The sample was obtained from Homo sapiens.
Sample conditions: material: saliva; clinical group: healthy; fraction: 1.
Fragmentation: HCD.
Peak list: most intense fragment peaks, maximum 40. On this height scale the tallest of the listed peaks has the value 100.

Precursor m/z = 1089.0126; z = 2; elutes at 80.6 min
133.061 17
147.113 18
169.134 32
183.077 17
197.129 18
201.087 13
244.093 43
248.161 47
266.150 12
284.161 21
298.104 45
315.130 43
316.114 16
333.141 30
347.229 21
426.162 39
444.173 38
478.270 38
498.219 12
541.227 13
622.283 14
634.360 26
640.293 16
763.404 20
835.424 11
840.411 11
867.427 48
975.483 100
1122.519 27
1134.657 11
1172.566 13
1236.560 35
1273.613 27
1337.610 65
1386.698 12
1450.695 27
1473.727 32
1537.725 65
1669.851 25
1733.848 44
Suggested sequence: EADQPVSLTNM(+15.99)PDEGVMVTK
Estimated probability: 99%
Other contenders: -
Mods: oxidation on M11 | Share of listed intensity explained: 95% | Protein: Interleukin-1 receptor antagonist protein (IL1RN, P18510) | Protein positions: 151-170 | Taxon: Homo sapiens | Observed mass: 2176.011 Da | Residues whose order the peaks leave open: E1-A2, P12-D13, G15-V16
Fragment assignments:
- y1, 147.113
- PV-CO internal, 169.134
- b2-H2O, 183.077
- PV internal, 197.129
- b2, 201.087
- DQ internal, 244.093
- y2, 248.161
- PVS-H2O internal, 266.150
- PVS internal, 284.161
- b3-H2O, 298.104
- ADQ internal, 315.130
- b3, 316.114
- y3, 347.229
- b4-H2O, 426.162
- b4, 444.173
- y4, 478.270
- PDEGV internal, 498.219
- b5, 541.227
- b6-H2O, 622.283
- y6, 634.360
- b6, 640.293
- y7, 763.404
- y16-CH4SO²⁺, 835.424
- b8, 840.411
- y16²⁺, 867.427
- y9, 975.483
- y10, 1122.519
- y11-CH4SO, 1172.566
- y11, 1236.560
- y12-CH4SO, 1273.613
- y12, 1337.610
- y13-CH4SO, 1386.698
- y13, 1450.695
- y14-CH4SO, 1473.727
- y14, 1537.725
- y16-CH4SO, 1669.851
- y16, 1733.848